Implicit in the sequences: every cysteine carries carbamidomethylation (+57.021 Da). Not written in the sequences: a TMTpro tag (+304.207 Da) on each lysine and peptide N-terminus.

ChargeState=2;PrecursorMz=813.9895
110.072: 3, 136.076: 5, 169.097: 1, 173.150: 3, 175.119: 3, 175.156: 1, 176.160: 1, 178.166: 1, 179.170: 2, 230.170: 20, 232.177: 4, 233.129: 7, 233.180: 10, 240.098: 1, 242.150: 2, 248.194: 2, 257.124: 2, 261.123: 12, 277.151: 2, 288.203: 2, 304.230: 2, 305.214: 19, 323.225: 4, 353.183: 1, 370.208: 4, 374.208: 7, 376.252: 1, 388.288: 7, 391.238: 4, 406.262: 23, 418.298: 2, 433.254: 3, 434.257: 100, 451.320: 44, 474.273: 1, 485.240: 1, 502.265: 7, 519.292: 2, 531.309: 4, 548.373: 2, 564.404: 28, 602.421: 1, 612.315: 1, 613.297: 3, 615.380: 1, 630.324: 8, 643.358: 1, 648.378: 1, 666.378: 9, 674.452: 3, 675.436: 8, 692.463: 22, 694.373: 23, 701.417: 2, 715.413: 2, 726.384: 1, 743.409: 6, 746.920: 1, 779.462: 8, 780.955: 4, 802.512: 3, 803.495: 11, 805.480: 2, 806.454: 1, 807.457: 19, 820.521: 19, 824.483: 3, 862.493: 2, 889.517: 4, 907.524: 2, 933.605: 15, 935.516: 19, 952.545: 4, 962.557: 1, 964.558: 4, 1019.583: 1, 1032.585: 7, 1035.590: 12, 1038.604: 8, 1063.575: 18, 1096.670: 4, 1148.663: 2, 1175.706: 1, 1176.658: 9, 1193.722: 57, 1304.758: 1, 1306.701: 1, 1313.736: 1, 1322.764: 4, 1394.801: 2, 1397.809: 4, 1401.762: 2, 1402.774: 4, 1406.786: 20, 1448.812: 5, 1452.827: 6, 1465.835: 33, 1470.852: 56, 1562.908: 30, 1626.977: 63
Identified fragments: b_1 434.257, parent 1626.977, y_7 1193.722, y_1 451.320, y_2 564.404, b_3 694.373, a_1 406.262, y_3 692.463, cleaved tag 305.214, b_5 935.516, b_4 807.457, y_4 820.521, b_6 1063.575, y_5 933.605, internal PY 261.123, y_4-NH3 803.495, a_3 666.378, b_7 1176.658, internal PYLQQ 630.324, y_3-NH3 675.436, a_4 779.462, internal PYL 374.208, internal PYLQ 502.265, internal PY-CO 233.129, internal PYLQQL 743.409, imm. Y 136.076, b_2 531.309, internal LQQ 370.208, y_6 1096.670, y_4-H2O 802.512, y_3-H2O 674.452, internal QQ 257.124, internal LQ 242.150, parent-NH3^2+ 805.480, a_7 1148.663, a_5 907.524
Hits:
1. EPYLQQLK: 99%
Modifications: only the fixed ones
Chemical formula: C63[13C]14H125N13[15N]4O20
Precursor error: +0.4 ppm
Cleavages seen: 7 of 7
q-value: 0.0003
Protein: Eukaryotic translation initiation factor 3 subunit L (EIF3L, A0A9F2R2R4)
Protein positions: 437-444
Order taken from the database: none

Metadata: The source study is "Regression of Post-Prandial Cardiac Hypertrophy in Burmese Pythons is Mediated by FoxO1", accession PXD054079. Sampled organism(s): Python bivittatus. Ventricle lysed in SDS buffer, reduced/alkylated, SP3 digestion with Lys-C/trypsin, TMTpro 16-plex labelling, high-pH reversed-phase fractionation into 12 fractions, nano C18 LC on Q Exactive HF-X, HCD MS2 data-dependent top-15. Sample details: material: heart ventricle tissue; mixed: pooled feeding timepoints (TMT multiplex). The digesting enzyme was trypsin. Source instrument: Q Exactive HF-X. The software merged each recognised isotope cluster into one peak at charge 1.